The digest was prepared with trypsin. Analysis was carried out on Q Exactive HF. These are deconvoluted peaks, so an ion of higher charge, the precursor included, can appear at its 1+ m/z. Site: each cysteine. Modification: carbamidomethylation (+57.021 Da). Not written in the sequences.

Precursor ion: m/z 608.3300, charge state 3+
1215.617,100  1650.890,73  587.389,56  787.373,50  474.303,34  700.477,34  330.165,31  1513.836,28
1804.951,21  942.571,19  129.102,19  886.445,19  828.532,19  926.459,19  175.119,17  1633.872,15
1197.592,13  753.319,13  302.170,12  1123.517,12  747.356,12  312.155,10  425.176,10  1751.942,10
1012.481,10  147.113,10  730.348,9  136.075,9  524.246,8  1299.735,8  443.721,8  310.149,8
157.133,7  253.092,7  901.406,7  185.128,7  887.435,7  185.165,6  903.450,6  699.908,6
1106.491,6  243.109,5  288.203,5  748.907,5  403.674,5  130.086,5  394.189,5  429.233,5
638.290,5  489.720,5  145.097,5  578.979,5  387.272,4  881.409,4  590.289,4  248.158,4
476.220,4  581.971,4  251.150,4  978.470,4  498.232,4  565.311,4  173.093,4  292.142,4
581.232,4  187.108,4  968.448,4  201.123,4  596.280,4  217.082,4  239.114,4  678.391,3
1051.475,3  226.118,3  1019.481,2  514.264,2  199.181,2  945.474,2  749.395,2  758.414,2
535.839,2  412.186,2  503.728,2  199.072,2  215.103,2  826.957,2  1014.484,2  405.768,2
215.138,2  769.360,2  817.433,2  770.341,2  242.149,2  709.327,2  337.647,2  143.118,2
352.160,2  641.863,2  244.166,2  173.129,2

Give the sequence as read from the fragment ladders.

Converting the precursor at m/z 608.3300 (3+) to neutral mass gives 1821.968 Da.

For the y series, read from the C-terminus and start from water plus a proton (19.018):
y1 175.119: +156.101 = R
y3 387.272: +212.153 = maybe L/I + V; order not shown
y4 474.303: +87.031 = S
y5 587.389: +113.086 = L/I
y6 700.477: +113.088 = L/I
y7 828.532: +128.055 = Q
y8 942.571: +114.039 = N
y ion 1299.735: +357.164 = an unread stretch
y ion 1513.836: +214.101 = maybe D + V; order not shown
y ion 1650.890: +137.054 = H
y ion 1751.942: +101.052 = T
Interval from the last y ion to the full peptide (MH+): 71.03 = A

b series (read from the N-terminus; start 1.007, a proton):
b2 173.093: +172.086 = maybe A + T; order not shown
b3 310.149: +137.056 = H
b4 425.176: +115.027 = D
b5 524.246: +99.070 = V
b6 638.290: +114.044 = N
b7 753.319: +115.029 = D
b8 881.409: +128.090 = K
b10 1123.517: +242.108 = maybe E + L/I, or N + Q; order not shown

Putting the steps together: ATHDVNDKNQLLS<gap 212.153>R. This is not a full sequence. Any L could be I.

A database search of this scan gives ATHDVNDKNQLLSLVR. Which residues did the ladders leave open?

- LV: calculated 212.152, observed 212.153
Whole peptide: calculated 1821.970 Da, measured 1821.968.

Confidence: secure
Peaks accounted for: 175.119 [y1], 387.272 [y3], 474.303 [y4], 587.389 [y5], 700.477 [y6], 828.532 [y7], 942.571 [y8], 535.839 [y9^2+], 1299.735 [y11], 699.908 [y12^2+], 1513.836 [y13], 1650.890 [y14], 1751.942 [y15], 173.093 [b2], 310.149 [b3], 425.176 [b4], 524.246 [b5], 638.290 [b6], 753.319 [b7], 881.409 [b8], 498.232 [b9^2+], 1123.517 [b10], 405.768 [y7-H2O^2+], 641.863 [y11-NH3^2+], 748.907 [y13-NH3^2+], 1633.872 [y14-NH3], 817.433 [y14-NH3^2+], 292.142 [b3-H2O], 489.720 [b9-NH3^2+], 1106.491 [b10-NH3], 145.097 [a2], 173.129 [LS-CO internal], 187.108 [DV-CO internal], 201.123 [LS internal], 215.103 [DV internal], 239.114 [TH internal], 242.149 [QL internal], 243.109 [NQ internal], 253.092 [HD internal], 352.160 [HDV internal]